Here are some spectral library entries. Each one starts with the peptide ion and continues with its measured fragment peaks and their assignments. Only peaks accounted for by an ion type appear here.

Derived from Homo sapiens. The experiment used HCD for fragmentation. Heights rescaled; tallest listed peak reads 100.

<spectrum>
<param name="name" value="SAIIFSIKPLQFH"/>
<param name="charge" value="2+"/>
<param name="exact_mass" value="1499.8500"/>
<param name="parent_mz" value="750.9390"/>
<mass>110.073 120.082 131.083 156.078 159.078 199.182 227.176 233.167 242.188 244.167 261.162 272.163 285.137 303.148 330.184 339.206 348.194 357.253 385.248 413.197 414.181 431.208 467.301 485.284 486.275 532.318 558.819 601.341 615.364 619.353 624.326 641.346 671.905 714.423 769.443 882.529 969.559 1116.630 1198.728 1229.717 1345.796</mass>
<rel_int>19 11 6 58 14 7 7 6 3 4 5 100 6 25 8 18 5 8 23 4 5 7 5 6 14 6 17 9 19 5 3 70 7 4 28 13 32 42 3 14 3</rel_int>
<ann>"Imm-H" "Imm-F" "a2" "y1" "b2" "internal II-CO" "internal II" "internal IF-CO" "internal IK" "a3" "internal IF" "b3" "y2-H2O" "y2" "internal IFS-H2O" "internal PLQ" "internal IFS" "a4" "b4" "y3-H2O" "y3-NH3" "y3" "internal KPLQ" "y8^2+" "internal PLQF" "b5" "y9^2+" "b6-H2O" "y10^2+" "b6" "y5-NH3" "y5" "y11^2+" "b7-H2O" "y6" "y7" "y8" "y9" "b11" "y10" "b12"</ann>
</spectrum>
Confidence: 0.99

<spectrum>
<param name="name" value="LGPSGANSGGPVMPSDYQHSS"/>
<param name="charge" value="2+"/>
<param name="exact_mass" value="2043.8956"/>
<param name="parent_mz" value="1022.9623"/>
<mass>110.072 224.105 225.100 242.115 312.133 313.155 330.143 337.189 427.199 440.193 455.265 458.203 465.253 483.261 580.277 591.246 597.306 621.266 666.329 667.312 684.338 724.336 728.304 736.291 780.372 781.358 798.381 823.330 902.371 920.381 926.918 929.398 937.907 938.411 976.491 977.482 994.502 1013.963 1014.457 1051.420 1107.530 1108.522 1125.545 1247.547 1304.569 1361.592 1448.623 1562.668 1633.702</mass>
<rel_int>10 3 4 4 7 4 25 3 4 3 6 5 6 9 9 8 6 10 3 6 5 4 10 5 4 7 6 5 10 100 3 5 15 21 5 7 15 5 10 29 6 11 22 16 11 13 10 10 4</rel_int>
<ann>"Imm-H" "internal GPS-H2O" "internal HS" "internal GPS" "y3-H2O" "internal PSGA" "y3" "b4-H2O" "internal PSGAN" "y4-H2O" "a6" "y4" "b6-H2O" "b6" "b7-NH3" "internal PSDYQ" "b7" "y5" "b8-H2O" "b8-NH3" "b8" "b9-NH3" "internal PSDYQH" "y6" "b10-H2O" "b10-NH3" "b10" "y7" "y8-H2O" "y8" "b19^2+" "y19-NH3^2+" "y19^2+" "y19^2+ 13C" "b12-H2O" "b12-NH3" "b12" "precursor-H2O^2+" "precursor-NH3^2+" "y9" "b13-H2O" "b13-NH3" "b13" "y11" "y12" "y13" "y14" "y15" "y16"</ann>
</spectrum>
Confidence: 0.99

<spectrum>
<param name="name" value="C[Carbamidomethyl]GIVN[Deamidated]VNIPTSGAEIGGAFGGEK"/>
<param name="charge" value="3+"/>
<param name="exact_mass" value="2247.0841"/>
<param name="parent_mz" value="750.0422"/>
<mass>102.056 120.082 129.103 130.066 130.087 133.044 143.119 147.114 171.113 183.150 199.109 211.145 214.120 228.136 258.147 372.194 390.201 528.212 537.271 543.245 545.241 608.304 665.331 689.332 722.349 758.353 835.432 854.407 871.435 964.470 1092.539 1179.554</mass>
<rel_int>5 40 21 10 10 14 12 15 20 21 14 13 14 12 8 28 20 5 16 22 11 5 32 18 100 11 25 16 26 15 11 13</rel_int>
<ann>"Imm-E" "Imm-F" "y1-H2O" "y2-NH3^2+" "y1-NH3" "a1" "internal GI-CO" "y1" "internal GI" "internal IP-CO" "internal PT" "internal IP" "internal VN" "internal NI" "y2-H2O" "y4-H2O" "y4" "b5-NH3" "y5" "internal PTSGAE" "b5" "y6" "y7" "y15^2+" "y8" "b7" "y9" "b8-NH3" "b8" "y10" "y12" "y13"</ann>
</spectrum>
Confidence: 0.98

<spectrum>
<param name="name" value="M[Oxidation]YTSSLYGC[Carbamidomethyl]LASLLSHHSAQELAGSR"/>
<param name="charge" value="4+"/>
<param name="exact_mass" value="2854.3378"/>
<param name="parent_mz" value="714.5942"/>
<mass>110.071 133.043 136.076 173.128 175.119 201.123 215.139 218.060 225.099 243.133 247.108 254.149 258.109 272.160 283.111 311.106 319.173 331.142 390.209 412.151 503.293 528.265 596.794 632.339 635.298 640.309 681.288 696.852 699.302 753.395 760.391 796.910 823.430 823.927 831.430 832.429 888.972 918.463 968.987 997.499 1055.523 1079.031 1192.583 1279.612 1392.696</mass>
<rel_int>19 25 100 15 9 14 11 13 10 15 16 31 12 10 47 38 12 8 18 11 16 18 17 15 11 20 12 23 12 21 11 49 10 11 21 70 24 63 9 39 60 17 17 22 8</rel_int>
<ann>"Imm-H" "Imm-C(cam)" "Imm-Y" "internal SL-CO" "y1" "internal SL" "internal EL-CO" "internal GC[Carbamidomethyl]" "internal SH" "internal EL" "b2-CH4SO" "internal LAS-H2O" "internal QE" "internal LAS" "a2" "b2" "y3" "internal GC[Carbamidomethyl]L" "y4" "b3" "y5" "y10^2+" "y11^2+" "y6" "b6-CH4SO" "y12^2+" "b6-H2O" "y13^2+" "b6" "y14^2+" "y7" "y15^2+" "y16-H2O^2+" "y16-H2O^2+ 13C" "y8" "y16^2+" "y17^2+" "y9" "y18^2+" "y19^2+" "y10" "y20^2+" "y11" "y12" "y13"</ann>
</spectrum>
Confidence: 0.99